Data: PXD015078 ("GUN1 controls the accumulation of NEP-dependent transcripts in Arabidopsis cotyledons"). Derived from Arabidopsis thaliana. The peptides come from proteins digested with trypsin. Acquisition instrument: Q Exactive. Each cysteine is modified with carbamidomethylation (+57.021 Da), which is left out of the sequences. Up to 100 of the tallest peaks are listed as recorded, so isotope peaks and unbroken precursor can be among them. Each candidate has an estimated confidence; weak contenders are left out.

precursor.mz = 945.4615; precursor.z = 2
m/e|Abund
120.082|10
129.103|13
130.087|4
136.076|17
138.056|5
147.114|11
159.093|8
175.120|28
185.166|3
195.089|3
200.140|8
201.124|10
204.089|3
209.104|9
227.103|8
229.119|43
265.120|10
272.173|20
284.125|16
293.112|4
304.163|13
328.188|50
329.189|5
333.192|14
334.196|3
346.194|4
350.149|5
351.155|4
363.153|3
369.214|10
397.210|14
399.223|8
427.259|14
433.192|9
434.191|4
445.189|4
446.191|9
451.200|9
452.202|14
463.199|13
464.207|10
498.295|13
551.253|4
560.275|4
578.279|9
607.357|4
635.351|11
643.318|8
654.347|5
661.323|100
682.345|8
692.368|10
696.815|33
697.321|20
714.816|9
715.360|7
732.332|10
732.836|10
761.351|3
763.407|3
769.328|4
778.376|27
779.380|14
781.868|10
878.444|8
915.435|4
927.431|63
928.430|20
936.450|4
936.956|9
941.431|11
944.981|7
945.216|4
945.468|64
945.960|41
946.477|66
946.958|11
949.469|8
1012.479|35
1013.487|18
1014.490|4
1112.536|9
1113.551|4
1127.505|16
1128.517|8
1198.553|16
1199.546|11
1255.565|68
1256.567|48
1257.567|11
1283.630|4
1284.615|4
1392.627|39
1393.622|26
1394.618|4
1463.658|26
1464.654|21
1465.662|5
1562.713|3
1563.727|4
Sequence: DLVVAHGADAYPFTEER
Est. probability: 99%
Mods: none; Molecular formula: C84H124N22O28; Calculated monoisotopic mass: 1888.8955 Da; Mass error: +6.8 ppm; Share of listed intensity explained: 53%; Stretches of unproven order: D1-L2, P12-E15
Peak annotations:
1255.565 → y11
328.188 → b3
1256.567 → y11 iso1
229.119 → b2
1392.627 → y12
1012.479 → y8
696.815 → y12(2+)
175.120 → y1
778.376 → y6
1463.658 → y13
1393.622 → y12 iso1
1464.654 → y13 iso1
697.321 → y12(2+) iso1
1013.487 → y8 iso1
136.076 → immonium Y
1198.553 → y10
1127.505 → y9
427.259 → b4
779.380 → y6 iso1
304.163 → y2
498.295 → b5
941.431 → y7
1257.567 → y11 iso2
635.351 → b6
1199.546 → y10 iso1
120.082 → immonium F
201.124 → a2
732.836 → y13(2+) iso1
781.868 → y14(2+)
692.368 → b7
732.332 → y13(2+)
936.956 → p-NH3(2+)
209.104 → AH internal
1112.536 → b11
878.444 → b9
1128.517 → y9 iso1
949.469 → b10
1465.662 → y13 iso2
329.189 → b3 iso1
1563.727 → y14 iso1
1014.490 → y8 iso2
1394.618 → y12 iso2
936.450 → p-H2O(2+)
607.357 → a6
761.351 → y6-NH3
195.089 → HG internal
763.407 → b8
1562.713 → y14